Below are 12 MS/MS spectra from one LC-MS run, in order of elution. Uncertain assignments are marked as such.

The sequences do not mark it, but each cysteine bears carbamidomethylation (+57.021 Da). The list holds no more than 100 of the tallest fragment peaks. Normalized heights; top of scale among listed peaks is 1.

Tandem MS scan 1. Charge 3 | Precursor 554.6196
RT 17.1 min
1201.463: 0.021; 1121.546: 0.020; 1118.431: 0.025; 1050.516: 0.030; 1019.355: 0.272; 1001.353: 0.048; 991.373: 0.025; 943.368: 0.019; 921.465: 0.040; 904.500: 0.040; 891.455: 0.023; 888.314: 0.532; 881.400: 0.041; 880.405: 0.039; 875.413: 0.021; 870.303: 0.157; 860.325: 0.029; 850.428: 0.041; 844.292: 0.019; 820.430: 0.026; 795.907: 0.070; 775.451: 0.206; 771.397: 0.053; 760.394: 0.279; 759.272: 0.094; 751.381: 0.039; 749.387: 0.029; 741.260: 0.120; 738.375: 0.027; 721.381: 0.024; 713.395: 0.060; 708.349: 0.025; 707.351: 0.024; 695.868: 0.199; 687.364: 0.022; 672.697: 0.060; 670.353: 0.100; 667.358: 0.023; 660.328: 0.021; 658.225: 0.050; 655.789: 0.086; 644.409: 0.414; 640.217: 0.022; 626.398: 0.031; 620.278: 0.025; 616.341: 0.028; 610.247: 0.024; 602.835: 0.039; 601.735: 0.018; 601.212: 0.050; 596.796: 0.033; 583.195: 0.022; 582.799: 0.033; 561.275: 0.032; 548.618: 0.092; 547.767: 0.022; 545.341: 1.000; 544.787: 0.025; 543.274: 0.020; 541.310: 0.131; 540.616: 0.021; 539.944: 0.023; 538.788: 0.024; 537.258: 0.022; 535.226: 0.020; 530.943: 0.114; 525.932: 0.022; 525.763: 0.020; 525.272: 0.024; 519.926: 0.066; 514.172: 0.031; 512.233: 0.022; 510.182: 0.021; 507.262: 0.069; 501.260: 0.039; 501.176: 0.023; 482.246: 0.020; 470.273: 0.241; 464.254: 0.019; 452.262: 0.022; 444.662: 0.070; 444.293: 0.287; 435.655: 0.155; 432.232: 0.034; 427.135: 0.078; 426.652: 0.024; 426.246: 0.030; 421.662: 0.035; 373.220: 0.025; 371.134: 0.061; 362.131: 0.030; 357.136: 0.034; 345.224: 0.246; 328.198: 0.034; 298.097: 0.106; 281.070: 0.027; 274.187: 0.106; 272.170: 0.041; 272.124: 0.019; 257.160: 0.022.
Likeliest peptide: no reliable match
Precursor neutral mass: 1660.837 Da

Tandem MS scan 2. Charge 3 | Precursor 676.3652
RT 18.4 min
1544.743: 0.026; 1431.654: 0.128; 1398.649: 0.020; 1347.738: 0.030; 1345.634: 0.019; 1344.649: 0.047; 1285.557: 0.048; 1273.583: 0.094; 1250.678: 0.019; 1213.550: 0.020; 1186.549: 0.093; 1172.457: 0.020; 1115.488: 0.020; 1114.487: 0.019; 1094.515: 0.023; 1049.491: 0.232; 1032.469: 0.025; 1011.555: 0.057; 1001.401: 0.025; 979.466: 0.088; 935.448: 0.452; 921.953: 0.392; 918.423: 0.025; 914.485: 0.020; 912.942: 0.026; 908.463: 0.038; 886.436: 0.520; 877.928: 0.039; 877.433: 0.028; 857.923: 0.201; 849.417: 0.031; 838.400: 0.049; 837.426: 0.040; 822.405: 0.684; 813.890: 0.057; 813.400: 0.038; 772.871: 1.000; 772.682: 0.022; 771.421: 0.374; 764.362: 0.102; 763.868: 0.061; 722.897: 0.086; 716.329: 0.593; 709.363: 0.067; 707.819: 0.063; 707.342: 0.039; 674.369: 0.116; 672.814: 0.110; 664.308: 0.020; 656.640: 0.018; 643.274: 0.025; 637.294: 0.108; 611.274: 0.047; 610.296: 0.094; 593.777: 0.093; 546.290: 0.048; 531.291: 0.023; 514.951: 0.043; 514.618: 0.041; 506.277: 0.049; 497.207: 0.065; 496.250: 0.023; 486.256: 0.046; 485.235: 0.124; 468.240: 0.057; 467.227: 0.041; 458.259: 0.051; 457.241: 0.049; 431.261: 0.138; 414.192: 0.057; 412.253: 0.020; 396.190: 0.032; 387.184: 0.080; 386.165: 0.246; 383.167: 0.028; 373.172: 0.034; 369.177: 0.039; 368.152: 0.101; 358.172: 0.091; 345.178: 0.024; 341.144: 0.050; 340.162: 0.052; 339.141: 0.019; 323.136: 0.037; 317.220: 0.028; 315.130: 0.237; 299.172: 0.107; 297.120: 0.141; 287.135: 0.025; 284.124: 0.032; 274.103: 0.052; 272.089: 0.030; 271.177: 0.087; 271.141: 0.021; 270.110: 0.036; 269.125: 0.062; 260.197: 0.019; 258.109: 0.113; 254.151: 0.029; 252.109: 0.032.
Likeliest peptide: LTGDVPPPPAAPPDVKAEQK (prob. 90%)
Mods: none; Theoretical neutral mass: 2026.0735 Da; Backbone bonds with an ion: 7 of 19; Protein: Uncharacterized protein (MXAN_2454, Q1D9J9); Precursor neutral mass: 2026.074 Da
Peak identities:
254.151,b3-H2O+
369.177,b4-H2O+
387.184,b4+
457.241,y4-H2O+
458.259,a5+
468.240,b5-H2O+
486.256,b5+
506.277,y9++
674.369,y13++
722.897,y14++
771.421,y15++
914.485,y8+
1011.555,y9+
1250.678,y12+
1347.738,y13+

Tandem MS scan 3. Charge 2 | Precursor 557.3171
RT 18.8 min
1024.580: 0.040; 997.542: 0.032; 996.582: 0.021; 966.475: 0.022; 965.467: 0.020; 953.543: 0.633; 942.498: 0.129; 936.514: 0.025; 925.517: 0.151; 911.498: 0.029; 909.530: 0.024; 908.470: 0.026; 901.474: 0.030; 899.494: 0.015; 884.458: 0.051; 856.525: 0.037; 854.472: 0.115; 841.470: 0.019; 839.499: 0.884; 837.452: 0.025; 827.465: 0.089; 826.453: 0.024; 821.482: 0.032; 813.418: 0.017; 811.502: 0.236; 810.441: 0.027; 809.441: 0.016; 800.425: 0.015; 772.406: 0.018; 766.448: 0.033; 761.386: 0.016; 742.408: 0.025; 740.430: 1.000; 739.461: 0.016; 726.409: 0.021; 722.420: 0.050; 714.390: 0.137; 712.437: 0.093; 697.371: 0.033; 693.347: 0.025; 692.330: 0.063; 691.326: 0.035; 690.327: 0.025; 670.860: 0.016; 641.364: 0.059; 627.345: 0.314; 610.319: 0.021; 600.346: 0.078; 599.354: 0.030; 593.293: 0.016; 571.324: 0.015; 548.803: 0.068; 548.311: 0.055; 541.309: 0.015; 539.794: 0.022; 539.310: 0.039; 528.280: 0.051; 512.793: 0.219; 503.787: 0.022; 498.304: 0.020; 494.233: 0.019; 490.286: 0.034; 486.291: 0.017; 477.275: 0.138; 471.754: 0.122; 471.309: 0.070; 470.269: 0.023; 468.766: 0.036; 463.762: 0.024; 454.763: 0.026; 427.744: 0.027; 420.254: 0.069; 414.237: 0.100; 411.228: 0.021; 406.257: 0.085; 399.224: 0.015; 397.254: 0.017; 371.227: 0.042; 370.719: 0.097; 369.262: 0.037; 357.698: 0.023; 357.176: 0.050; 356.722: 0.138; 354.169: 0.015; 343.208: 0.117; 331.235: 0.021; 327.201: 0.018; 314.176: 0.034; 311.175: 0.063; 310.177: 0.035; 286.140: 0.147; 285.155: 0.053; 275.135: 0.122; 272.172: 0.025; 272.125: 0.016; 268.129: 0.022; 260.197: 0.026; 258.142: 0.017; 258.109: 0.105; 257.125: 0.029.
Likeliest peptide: VLREELVNAA (prob. 99%)
Mods: none; Theoretical neutral mass: 1112.6190 Da; Backbone bonds with an ion: 8 of 9; Protein: Molybdopterin oxidoreductase, iron-sulfur binding subunit (MXAN_6079, Q1CZF9); Precursor neutral mass: 1112.620 Da
Peak identities:
257.125,y3-H2O+
258.109,y3-NH3+
275.135,y3+
285.155,int. VNA
314.176,b5++
327.201,int. LVN
357.176,y4-NH3+
369.262,b3+
370.719,b6++
420.254,b7++
468.766,b8-NH3++
477.275,b8++
498.304,b4+
503.787,b9-H2O++
512.793,b9++
528.280,int. LREE
548.311,prec-H2O++
548.803,prec-NH3++
599.354,a5+
610.319,b5-NH3+
627.345,b5+
712.437,a6+
722.420,b6-H2O+
740.430,b6+
811.502,a7+
821.482,b7-H2O+
839.499,b7+
901.474,y8+
936.514,b8-NH3+
953.543,b8+
996.582,a9+
1024.580,b9+

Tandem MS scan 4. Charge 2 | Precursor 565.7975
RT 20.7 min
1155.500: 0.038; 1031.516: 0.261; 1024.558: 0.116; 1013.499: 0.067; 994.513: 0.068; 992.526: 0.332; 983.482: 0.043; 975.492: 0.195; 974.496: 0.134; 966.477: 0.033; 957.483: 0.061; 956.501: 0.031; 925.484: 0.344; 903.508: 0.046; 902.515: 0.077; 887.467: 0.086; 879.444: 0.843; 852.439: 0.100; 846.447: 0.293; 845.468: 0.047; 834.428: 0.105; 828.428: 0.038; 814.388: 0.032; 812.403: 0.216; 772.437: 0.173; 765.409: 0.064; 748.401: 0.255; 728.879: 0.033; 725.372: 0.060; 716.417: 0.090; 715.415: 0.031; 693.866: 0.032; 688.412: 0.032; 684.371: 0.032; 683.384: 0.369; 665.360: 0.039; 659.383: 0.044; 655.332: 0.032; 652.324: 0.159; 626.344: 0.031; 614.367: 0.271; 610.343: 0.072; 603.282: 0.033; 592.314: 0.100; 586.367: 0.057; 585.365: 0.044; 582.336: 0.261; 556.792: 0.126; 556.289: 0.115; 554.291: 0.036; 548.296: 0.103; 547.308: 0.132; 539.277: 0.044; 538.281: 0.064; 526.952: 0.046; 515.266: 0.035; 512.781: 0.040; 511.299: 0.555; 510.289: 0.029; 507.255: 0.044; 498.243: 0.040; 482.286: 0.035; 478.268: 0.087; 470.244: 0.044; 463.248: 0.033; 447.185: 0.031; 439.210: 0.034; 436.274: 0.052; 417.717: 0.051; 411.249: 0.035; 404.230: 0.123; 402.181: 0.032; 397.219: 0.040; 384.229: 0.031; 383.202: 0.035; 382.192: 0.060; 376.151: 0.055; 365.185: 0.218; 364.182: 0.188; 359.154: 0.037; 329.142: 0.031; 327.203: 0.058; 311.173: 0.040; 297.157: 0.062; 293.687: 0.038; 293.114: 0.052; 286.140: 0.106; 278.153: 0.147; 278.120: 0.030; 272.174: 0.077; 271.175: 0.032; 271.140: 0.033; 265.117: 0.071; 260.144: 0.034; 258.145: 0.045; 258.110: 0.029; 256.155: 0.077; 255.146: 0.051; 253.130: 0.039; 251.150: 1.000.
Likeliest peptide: HLMGVNLSMK at M+1 (prob. 99%)
Mods: none; Theoretical neutral mass: 1128.5784 Da; Backbone bonds with an ion: 9 of 9; Protein: NAD dependent epimerase/dehydratase family protein (MXAN_1527, Q1DC44); Precursor neutral mass: 1129.580 Da (M+1 peak)
Peak identities:
251.150,b2+
260.144,y2-H2O+
271.140,int. GVN
278.153,y2+
327.203,int. VNL
364.182,b3-H2O+
365.185,y3+
382.192,b3+
402.181,int. MGVN
417.717,b8-H2O++
439.210,b4+
478.268,y4+
510.289,a5+
538.281,b5+
556.289,prec-H2O++
556.792,prec-H2O++ isotope
592.314,y5+
652.324,b6+
748.401,y7+
765.409,b7+
834.428,b8-H2O+
852.439,b8+
879.444,y8+
975.492,y9-NH3+
983.482,b9+
992.526,y9+

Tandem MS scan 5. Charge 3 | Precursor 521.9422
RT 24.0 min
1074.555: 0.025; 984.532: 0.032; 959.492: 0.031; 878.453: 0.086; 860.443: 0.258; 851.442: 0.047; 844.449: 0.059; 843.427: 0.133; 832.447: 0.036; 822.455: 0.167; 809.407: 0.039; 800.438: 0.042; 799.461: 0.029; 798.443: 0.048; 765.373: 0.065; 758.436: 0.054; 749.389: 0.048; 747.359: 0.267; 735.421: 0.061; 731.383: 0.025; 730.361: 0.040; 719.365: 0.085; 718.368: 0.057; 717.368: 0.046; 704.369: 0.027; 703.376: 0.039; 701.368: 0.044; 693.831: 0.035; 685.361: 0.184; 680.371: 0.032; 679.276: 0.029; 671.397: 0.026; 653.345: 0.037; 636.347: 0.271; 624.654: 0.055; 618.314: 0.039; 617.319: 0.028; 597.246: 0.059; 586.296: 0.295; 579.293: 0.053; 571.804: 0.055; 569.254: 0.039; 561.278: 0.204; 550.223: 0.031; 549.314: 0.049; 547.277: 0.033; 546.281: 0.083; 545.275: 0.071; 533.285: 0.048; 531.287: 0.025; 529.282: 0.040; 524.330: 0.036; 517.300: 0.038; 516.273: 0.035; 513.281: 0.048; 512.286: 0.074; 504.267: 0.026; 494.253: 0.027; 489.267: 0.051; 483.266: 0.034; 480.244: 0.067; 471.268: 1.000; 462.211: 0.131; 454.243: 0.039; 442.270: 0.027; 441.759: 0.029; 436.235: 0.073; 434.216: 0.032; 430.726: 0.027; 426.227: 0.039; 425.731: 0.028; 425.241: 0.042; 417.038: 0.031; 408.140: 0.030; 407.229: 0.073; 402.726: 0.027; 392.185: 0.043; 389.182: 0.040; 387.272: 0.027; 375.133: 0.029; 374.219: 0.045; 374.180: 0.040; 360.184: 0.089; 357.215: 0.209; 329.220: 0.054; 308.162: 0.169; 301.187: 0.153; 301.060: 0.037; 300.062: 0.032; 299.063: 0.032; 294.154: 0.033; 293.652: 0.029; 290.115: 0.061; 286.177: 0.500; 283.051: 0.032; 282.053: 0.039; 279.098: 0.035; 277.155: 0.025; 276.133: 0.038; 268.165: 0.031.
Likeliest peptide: EGVGHVWLVDPQAR at M+1 (prob. 90%)
Mods: none; Theoretical neutral mass: 1561.8001 Da; Backbone bonds with an ion: 6 of 13; Protein: Putative restriction endonuclease domain-containing protein (MXAN_0519, Q1DEY5); Precursor neutral mass: 1562.805 Da (M+1 peak)
Peak identities:
293.652,y5++
294.154,y5++ isotope
374.180,b7-H2O++
374.219,y3+
425.241,int. LVDP
430.726,b8-H2O++
454.243,y4-NH3+
462.211,b5-H2O+
471.268,y4+
489.267,b9++
561.278,b6-H2O+
579.293,b6+
586.296,y5+
680.371,y12-NH3++
685.361,y6+
747.359,b7-H2O+
765.373,b7+
798.443,y7+
860.443,b8-H2O+
878.453,b8+
984.532,y8+
1074.555,b10-H2O+

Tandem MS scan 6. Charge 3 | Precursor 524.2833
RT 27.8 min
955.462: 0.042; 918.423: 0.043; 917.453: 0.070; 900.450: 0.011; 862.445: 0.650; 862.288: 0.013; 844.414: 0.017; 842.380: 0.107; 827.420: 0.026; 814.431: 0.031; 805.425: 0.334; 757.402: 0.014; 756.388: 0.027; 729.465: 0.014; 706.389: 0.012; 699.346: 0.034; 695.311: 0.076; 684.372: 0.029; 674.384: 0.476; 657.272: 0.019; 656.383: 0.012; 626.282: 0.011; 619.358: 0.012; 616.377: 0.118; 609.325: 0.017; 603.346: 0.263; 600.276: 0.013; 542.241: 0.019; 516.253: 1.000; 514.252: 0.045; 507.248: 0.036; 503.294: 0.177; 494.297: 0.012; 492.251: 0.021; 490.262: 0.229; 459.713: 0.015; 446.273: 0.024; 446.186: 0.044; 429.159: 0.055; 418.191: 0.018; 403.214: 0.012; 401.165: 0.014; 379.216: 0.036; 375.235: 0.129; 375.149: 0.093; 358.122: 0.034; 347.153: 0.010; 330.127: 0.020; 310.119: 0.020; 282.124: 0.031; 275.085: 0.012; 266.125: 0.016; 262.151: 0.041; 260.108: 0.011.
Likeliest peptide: HQVTGGDFLLGSLAR (prob. 90%)
Mods: none; Theoretical neutral mass: 1569.8263 Da; Backbone bonds with an ion: 6 of 14; Protein: NAD glycohydrolase translocation F5/8 type C domain-containing protein (MXAN_2312, Q1D9Z1); Precursor neutral mass: 1569.828 Da
Peak identities:
266.125,b2+
446.273,y4+
503.294,y5+
616.377,y6+
695.311,b7+
729.465,y7+
842.380,b8+
955.462,b9+

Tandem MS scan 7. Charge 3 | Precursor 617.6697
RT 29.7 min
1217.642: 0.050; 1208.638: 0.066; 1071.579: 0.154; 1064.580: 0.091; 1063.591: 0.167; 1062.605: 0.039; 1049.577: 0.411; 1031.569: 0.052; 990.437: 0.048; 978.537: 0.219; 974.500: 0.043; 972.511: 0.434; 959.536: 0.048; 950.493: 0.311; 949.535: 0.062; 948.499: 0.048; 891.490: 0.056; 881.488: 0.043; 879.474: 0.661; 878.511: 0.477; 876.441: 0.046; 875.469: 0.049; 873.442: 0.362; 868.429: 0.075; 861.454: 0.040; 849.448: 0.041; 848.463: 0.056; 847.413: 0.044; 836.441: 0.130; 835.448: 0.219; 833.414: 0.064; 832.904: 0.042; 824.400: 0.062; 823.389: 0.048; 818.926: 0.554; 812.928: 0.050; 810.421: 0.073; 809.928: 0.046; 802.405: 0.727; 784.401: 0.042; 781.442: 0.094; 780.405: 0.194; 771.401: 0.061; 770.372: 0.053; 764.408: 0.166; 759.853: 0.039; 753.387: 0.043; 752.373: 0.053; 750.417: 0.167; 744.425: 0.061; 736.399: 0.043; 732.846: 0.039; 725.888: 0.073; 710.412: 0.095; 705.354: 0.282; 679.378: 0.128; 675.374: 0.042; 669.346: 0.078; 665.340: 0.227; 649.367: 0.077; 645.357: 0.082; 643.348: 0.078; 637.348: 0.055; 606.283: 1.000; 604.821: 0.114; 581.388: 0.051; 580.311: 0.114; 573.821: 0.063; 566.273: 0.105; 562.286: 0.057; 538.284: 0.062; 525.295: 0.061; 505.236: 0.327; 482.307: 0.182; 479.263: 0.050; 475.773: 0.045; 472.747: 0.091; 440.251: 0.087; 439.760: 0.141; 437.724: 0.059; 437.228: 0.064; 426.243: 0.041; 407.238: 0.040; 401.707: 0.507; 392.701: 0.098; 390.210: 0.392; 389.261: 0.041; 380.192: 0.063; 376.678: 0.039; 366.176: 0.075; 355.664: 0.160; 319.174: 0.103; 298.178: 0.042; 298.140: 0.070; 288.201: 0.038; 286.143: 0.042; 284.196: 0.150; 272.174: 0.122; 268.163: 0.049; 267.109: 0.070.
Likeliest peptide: TLWLEHVVAPVTDASGR (prob. 90%)
Mods: none; Theoretical neutral mass: 1849.9686 Da; Backbone bonds with an ion: 15 of 16; Protein: histidine kinase (MXAN_0195, Q1DFU6); Precursor neutral mass: 1849.987 Da
Peak identities:
267.109,int. EH
268.163,int. VAP
298.178,int. PVT
319.174,y3+
366.176,int. EHV
380.192,int. LEH
390.210,y4+
392.701,y8-H2O++
401.707,y8++
407.238,int. HVVA
437.228,y9++
479.263,int. LEHV
505.236,y5+
525.295,b9++
566.273,int. WLEH
573.821,b10++
604.821,y12++
606.283,y6+
643.348,b5+
669.346,y13++
705.354,y7+
725.888,y14++
780.405,b6+
784.401,y8-H2O+
802.405,y8+
809.928,y15-H2O++
810.421,b15++
818.926,y15++
861.454,b7-H2O+
873.442,y9+
875.469,y16++
879.474,b7+
972.511,y10+
978.537,b8+
1031.569,b9-H2O+
1049.577,b9+
1071.579,y11+
1208.638,y12+

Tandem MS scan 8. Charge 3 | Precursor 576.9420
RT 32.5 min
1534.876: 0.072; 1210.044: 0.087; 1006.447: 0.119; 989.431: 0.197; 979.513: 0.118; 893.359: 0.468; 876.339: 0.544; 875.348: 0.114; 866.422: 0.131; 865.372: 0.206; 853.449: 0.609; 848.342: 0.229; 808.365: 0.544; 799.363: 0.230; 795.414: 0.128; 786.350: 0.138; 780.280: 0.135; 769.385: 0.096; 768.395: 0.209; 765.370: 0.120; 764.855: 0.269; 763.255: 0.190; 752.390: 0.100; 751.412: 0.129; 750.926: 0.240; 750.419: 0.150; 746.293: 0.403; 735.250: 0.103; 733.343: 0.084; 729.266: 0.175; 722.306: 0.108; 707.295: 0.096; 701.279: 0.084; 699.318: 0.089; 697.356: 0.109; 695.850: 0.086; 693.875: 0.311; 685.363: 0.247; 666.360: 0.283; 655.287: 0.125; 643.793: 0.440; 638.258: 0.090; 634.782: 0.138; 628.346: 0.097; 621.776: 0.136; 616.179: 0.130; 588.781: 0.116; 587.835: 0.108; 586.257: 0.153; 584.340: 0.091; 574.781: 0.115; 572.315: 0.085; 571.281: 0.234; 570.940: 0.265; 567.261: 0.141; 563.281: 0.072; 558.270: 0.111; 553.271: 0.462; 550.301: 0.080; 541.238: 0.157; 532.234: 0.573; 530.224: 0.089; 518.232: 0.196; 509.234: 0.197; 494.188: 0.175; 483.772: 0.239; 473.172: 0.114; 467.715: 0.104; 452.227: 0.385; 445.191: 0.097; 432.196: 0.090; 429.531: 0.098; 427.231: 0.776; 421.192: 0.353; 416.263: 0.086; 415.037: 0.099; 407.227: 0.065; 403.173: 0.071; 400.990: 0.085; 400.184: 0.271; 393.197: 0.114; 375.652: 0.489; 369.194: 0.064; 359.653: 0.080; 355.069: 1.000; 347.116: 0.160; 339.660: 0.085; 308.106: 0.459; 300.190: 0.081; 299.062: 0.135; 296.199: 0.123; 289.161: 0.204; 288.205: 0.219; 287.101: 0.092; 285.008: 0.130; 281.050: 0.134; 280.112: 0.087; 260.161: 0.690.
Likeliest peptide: LSLEPGDLAELTYGGR plus a calcium ion in place of two protons (+37.947 Da), site not determined (prob. 90%)
Protein: Molybdopterin oxidoreductase, iron-sulfur binding subunit (MXAN_6079, Q1CZF9); Precursor neutral mass: 1727.804 Da
Peak identities:
289.161,y3+
296.199,b3-H2O+
452.227,y4+
553.271,y5+
570.940,prec-H2O+++
586.257,y11-H2O++
634.782,y12-H2O++
643.793,y12++
666.360,y6+
699.318,y13-H2O++
764.855,y14++
795.414,y7+
799.363,y15-H2O++
808.365,y15++
866.422,y8+
979.513,y9+

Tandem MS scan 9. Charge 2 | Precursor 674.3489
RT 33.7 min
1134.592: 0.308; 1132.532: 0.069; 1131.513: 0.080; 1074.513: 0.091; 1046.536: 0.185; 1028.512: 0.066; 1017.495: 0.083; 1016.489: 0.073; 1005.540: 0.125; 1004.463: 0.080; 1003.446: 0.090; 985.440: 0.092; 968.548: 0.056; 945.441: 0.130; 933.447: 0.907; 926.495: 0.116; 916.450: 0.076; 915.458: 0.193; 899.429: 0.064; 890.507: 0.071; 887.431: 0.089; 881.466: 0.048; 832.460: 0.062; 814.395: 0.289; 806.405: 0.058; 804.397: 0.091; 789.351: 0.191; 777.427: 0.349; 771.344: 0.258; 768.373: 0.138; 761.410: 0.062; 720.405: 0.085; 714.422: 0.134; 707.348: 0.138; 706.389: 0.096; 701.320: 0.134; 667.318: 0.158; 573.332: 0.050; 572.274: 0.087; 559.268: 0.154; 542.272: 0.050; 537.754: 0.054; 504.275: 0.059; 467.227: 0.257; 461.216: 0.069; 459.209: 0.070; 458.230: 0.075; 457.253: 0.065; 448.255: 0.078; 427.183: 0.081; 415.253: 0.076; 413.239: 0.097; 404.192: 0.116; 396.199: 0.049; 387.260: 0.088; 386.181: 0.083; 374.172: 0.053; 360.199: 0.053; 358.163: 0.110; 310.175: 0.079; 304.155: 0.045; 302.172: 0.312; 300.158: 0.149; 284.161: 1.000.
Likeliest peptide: STILPEFVGHTF (prob. 75%)
Precursor neutral mass: 1346.683 Da
Peak identities:
284.161,b3-H2O+
302.172,b3+
374.172,int. PEF
386.181,y3-H2O+
387.260,a4+
404.192,y3+
415.253,b4+
458.230,y8-H2O++
461.216,y4+
467.227,y8++
542.272,y5-H2O+
667.318,int. PEFVGH
707.348,y6+
926.495,b9-H2O+
933.447,y8+
1028.512,y9-H2O+
1046.536,y9+

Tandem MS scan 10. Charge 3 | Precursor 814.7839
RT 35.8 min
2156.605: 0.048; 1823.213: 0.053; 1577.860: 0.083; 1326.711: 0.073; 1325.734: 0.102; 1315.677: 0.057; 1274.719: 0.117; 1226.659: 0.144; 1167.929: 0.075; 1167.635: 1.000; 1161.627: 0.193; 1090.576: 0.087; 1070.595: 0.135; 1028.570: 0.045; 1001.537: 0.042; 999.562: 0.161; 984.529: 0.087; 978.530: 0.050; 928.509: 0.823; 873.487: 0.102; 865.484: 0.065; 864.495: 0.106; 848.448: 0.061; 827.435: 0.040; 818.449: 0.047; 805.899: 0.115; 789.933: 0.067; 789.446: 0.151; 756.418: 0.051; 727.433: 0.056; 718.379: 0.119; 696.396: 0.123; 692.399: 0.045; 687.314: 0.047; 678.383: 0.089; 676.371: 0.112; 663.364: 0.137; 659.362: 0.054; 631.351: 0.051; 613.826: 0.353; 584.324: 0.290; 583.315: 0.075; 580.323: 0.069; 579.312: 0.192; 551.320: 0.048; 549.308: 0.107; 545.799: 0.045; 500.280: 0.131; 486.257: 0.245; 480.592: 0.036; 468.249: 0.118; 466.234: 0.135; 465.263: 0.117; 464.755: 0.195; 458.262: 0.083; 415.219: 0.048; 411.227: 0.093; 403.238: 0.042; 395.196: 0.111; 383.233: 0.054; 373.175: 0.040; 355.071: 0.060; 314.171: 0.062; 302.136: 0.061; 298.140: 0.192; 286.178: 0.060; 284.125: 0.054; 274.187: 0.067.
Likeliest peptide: LAETAPIPAPEALPAAPLSLDEVR at M+1 (prob. 99%)
Mods: none; Theoretical neutral mass: 2440.3213 Da; Backbone bonds with an ion: 16 of 23; Protein: Oxidoreductase, short chain dehydrogenase/reductase family (MXAN_1171, Q1DD42); Precursor neutral mass: 2441.330 Da (M+1 peak)
Peak identities:
274.187,y2+
284.125,int. AET-H2O
286.178,a3+
298.140,int. APE
302.136,int. AET
314.171,b3+
373.175,int. AETA
383.233,int. TAPI
395.196,int. PAPE
403.238,y3+
411.227,int. PEAL
415.219,b4+
458.262,a5+
464.755,y8++
466.234,int. PAPEA
468.249,b5-H2O+
486.257,b5+
500.280,y9++
579.312,int. PAPEAL
583.315,b6+
584.324,y11++
631.351,y5+
676.371,y13++
678.383,b7-H2O+
696.396,b7+
718.379,y6+
789.446,y15++
864.495,b9+
873.487,y17++
928.509,y8+
978.530,y19++
999.562,y9+
1070.595,y10+
1090.576,b11+
1161.627,b12+
1167.635,y11+
1274.719,b13+
1577.860,y15+

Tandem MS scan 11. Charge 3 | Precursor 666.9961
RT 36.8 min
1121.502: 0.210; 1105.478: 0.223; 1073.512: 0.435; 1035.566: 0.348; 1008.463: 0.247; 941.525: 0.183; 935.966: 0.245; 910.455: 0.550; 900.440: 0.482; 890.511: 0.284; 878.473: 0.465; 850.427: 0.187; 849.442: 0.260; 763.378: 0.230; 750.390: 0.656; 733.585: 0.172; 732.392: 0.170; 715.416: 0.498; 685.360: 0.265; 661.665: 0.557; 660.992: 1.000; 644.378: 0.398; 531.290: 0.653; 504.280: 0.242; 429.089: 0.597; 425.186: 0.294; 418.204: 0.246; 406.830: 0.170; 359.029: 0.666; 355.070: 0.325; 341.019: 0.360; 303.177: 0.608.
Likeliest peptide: QATEEAPTSALYAILDGAR with a sodium ion in place of a proton (+21.982 Da); the site is not settled (prob. 40%)
Precursor neutral mass: 1997.966 Da
Peak identities:
303.177,y3+
418.204,y4+
531.290,y5+
644.378,y6+
660.992,prec-H2O+++
715.416,y7+
878.473,y8+
900.440,y17++
935.966,y18++
1121.502,b11+

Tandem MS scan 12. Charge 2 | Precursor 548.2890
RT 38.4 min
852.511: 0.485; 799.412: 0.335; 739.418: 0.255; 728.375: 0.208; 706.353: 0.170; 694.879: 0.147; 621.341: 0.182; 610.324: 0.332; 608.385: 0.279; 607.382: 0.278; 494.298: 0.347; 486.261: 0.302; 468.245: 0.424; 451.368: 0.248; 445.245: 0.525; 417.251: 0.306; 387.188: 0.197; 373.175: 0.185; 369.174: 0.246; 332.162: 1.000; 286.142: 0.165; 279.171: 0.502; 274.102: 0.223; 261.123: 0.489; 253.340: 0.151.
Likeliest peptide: LGDTVPYALF (prob. 80%)
Precursor neutral mass: 1094.563 Da
Peak identities:
274.102,int. GDT
279.171,y2+
286.142,b3+
332.162,int. PYA
369.174,b4-H2O+
373.175,int. GDTV
387.188,b4+
445.245,int. PYAL
468.245,b5-H2O+
486.261,b5+
610.324,y5+

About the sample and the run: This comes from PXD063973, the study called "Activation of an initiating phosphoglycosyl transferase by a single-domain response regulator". organism=Myxococcus xanthus DK 1622. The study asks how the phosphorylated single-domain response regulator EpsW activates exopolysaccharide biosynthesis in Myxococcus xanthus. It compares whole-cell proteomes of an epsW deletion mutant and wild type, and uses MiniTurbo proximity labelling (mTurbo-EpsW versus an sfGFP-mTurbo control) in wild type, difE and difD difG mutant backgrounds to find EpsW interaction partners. Experimental condition: strain: DK1622 background; material: cells. The protease here was trypsin. The peptide ions were fragmented by HCD; the mass spectrometer was Orbitrap Exploris 480.